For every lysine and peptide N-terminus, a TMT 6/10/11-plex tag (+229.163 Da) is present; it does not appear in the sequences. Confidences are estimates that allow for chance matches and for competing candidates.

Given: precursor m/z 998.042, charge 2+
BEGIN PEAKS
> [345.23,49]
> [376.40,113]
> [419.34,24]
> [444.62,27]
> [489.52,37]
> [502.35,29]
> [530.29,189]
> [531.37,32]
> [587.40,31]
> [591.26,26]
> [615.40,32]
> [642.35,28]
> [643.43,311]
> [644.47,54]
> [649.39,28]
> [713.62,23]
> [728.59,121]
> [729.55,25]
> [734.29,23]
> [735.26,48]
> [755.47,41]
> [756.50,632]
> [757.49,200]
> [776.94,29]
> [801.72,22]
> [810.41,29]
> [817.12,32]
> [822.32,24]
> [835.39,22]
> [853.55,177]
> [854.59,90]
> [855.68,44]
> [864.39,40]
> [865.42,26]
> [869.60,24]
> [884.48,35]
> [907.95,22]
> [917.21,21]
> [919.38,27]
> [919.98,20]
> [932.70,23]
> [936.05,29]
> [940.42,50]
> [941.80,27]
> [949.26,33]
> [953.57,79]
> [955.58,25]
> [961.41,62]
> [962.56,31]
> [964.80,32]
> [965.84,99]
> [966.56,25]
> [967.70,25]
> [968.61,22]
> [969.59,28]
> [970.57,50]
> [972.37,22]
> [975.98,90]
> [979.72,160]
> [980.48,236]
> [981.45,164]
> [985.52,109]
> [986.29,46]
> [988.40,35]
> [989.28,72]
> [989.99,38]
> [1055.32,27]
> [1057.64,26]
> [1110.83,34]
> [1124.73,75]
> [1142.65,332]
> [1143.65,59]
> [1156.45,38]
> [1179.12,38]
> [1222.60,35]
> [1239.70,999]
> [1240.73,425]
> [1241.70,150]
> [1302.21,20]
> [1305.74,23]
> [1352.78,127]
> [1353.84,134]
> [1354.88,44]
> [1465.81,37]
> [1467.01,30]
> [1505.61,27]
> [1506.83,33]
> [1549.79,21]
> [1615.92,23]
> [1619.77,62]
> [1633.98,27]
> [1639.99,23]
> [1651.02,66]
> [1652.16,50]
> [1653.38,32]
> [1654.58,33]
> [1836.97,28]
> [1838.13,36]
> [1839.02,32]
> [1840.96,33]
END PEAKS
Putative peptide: DGQLLPSSN[+0.9840]YSNIK
Reliability: high
Lower-ranked matches: DGQLLPSSNYSN[+0.9840]IK, very low
Too few site-determining ions to place the modification firmly.
Modifications: deamidation on N9
Matched intensity: 58%
Backbone bonds with an ion: 9 of 13
Species: Mus musculus
Neutral mass: 1994.069 Da
Fragment matches (first sequence): 345.23 [b1] | 376.40 [y1] | 489.52 [y2] | 502.35 [a3] | 530.29 [b3] | 531.37 [b3 iso1] | 615.40 [a4] | 643.43 [b4] | 644.47 [b4 iso1] | 728.59 [a5] | 756.50 [b5] | 757.49 [b5 iso1] | 853.55 [y5 or b6] | 968.61 [y6] | 1142.65 [y8] | 1143.65 [y8 iso1] | 1239.70 [y9] | 1240.73 [y9 iso1] | 1305.74 [b10] | 1352.78 [y10] | 1353.84 [y10 iso1] | 1465.81 [y11] | 1467.01 [y11 iso1] | 1506.83 [b12] | 1619.77 [b13] | 1633.98 [y13-NH3] | 1651.02 [y13] | 1652.16 [y13 iso1]

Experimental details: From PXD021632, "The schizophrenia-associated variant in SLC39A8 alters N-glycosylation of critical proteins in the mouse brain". Derived from Mus musculus. Sample conditions: material: cerebral cortex; time: adult; extract: N-glycopeptides (HILIC and multi-lectin enrichment, PNGase F deglycosylated); fraction: 9. The protease here was trypsin. Instrument used: Orbitrap Fusion Lumos. Fragmentation used: CID. Low-resolution MS/MS; allow 0.5 m/z on fragment masses.